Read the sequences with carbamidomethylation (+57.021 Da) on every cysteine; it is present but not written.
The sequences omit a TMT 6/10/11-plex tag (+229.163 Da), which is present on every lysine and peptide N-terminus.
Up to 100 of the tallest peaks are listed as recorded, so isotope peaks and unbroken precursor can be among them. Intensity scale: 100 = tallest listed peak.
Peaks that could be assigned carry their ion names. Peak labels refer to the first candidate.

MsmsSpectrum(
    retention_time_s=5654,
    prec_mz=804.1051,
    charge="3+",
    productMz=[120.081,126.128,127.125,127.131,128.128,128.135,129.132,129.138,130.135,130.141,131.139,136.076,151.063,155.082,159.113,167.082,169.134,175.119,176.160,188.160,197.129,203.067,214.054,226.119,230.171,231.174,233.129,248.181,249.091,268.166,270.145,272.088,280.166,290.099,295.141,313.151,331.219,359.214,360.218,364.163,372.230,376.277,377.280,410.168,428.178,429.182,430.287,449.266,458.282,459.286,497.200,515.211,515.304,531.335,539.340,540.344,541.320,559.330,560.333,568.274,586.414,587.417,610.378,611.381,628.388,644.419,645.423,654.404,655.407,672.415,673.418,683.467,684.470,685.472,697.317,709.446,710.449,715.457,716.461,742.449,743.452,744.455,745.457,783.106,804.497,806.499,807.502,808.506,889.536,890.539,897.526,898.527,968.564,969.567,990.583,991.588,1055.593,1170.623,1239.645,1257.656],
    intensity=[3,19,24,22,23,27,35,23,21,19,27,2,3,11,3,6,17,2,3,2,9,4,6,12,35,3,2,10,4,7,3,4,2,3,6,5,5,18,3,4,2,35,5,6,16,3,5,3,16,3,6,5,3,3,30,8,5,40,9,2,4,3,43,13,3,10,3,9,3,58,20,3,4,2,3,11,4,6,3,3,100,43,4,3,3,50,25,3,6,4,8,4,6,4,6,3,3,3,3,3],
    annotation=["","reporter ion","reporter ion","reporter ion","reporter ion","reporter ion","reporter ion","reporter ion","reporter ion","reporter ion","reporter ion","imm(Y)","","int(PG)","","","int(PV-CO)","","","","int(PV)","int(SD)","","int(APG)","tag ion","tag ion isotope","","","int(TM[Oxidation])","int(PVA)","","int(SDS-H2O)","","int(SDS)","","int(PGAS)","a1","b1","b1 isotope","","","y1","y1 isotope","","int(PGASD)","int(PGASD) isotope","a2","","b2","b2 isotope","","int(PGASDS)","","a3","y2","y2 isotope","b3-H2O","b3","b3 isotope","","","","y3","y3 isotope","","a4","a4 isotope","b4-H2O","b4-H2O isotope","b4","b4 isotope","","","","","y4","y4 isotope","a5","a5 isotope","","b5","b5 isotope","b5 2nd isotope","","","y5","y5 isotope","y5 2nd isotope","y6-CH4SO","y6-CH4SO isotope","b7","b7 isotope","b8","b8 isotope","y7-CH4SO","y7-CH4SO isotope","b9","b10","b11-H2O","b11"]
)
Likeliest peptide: EVTLAPGASDSVTM[Oxidation]PVAYK [confident, 99%]
Mods: oxidation on M14 | Monoisotopic mass: 2409.2867 Da | Precursor error: +2.8 ppm | Explained intensity: 90% | Bond coverage: 15 of 18 | Source protein: Protein-glutamine gamma-glutamyltransferase K (Tgm1, Q9JLF6) | Location: 634-652 | Taxon: Mus musculus | Neutral mass: 2409.293 Da

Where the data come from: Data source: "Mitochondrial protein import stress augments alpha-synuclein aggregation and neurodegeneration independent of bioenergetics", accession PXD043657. Sample source (organism): Mus musculus. Sample conditions: material: spinal cord, Triton X-100 insoluble fraction; extract: 0.5% Triton X-100 insoluble fraction. The protein sample was treated with trypsin for digestion. These spectra were measured on Orbitrap Fusion Lumos.